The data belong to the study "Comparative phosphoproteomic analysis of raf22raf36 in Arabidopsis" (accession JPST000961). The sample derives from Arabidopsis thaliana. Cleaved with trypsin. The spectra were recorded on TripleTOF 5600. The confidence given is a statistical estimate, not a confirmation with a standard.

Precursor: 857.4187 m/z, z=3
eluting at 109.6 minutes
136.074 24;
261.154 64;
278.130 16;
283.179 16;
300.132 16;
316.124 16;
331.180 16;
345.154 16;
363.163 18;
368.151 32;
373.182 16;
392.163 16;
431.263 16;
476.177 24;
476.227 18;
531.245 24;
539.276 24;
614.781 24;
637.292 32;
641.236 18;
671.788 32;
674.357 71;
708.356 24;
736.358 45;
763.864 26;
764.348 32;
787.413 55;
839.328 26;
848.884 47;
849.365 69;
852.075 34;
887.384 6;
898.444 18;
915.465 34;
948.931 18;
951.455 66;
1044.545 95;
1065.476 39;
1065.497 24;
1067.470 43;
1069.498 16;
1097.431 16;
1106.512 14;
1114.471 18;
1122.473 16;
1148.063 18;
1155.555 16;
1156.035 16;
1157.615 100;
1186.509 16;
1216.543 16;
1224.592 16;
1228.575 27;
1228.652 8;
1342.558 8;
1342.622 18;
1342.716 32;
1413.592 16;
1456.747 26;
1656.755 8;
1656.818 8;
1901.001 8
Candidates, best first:
1. HHQAYVTNYNNALEQLDQAVNK [99%]
Chemical formula: C111H168N34O37; Monoisotopic mass: 2569.2310 Da; Mass error: +1.3 ppm; Bond coverage: 11 of 21; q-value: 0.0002; Precursor neutral mass: 2569.234 Da
Marked peaks:
mz,ion
136.07,imm Y
261.15,y2
300.13,internal NNA
431.26,y4
476.23,b8²⁺
614.78,b10²⁺
637.29,b5
671.79,b11²⁺
674.36,y6
736.36,b6
763.86,b13²⁺
951.46,b8
1044.55,y9
1155.56,b20²⁺
1157.62,y10
1228.58,b10
1228.65,y11
1342.62,b11
1342.72,y12
1456.75,y13